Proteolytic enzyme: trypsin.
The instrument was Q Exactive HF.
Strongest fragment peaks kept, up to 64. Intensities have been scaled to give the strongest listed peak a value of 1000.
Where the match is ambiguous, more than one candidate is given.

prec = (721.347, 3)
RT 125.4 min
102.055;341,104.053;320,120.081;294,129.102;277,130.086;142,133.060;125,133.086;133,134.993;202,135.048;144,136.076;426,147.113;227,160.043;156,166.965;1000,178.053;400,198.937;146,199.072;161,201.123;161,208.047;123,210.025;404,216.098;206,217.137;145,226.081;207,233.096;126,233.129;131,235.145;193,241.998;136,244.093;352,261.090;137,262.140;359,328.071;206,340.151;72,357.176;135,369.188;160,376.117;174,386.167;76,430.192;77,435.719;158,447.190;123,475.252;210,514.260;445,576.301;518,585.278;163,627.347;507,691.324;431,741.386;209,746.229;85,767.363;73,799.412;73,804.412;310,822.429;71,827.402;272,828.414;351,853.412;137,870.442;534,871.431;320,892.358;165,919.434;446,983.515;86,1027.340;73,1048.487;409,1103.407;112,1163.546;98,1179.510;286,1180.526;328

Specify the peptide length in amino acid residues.
The peptide has 19 residues.

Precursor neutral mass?
Take the m/z, subtract 1.00728, multiply what remains by 3, and you get 2161.019 Da.

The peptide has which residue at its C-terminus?
K = lysine.

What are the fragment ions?
102.055 immonium E | 104.053 immonium M | 129.102 y1-H2O | 130.086 y1-NH3 | 147.113 y1 | 262.140 y2 | 357.176 internal-INE | 376.117 internal-MED | 386.167 internal-NEAA | 430.192 internal-DTNV | 435.719 b8++ | 475.252 y4 | 514.260 b5 | 576.301 y5 | 627.347 b6 | 691.324 y6 | 741.386 b7 | 804.412 y7 | 853.412 b8-NH3 | 870.442 b8 | 919.434 y8 | 983.515 b9 | 1048.487 y9 | 1179.510 y10

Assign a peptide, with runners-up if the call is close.
KNEAAINEIMEDLDTNVDK [confident]

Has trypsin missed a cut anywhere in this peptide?
1, namely after K1.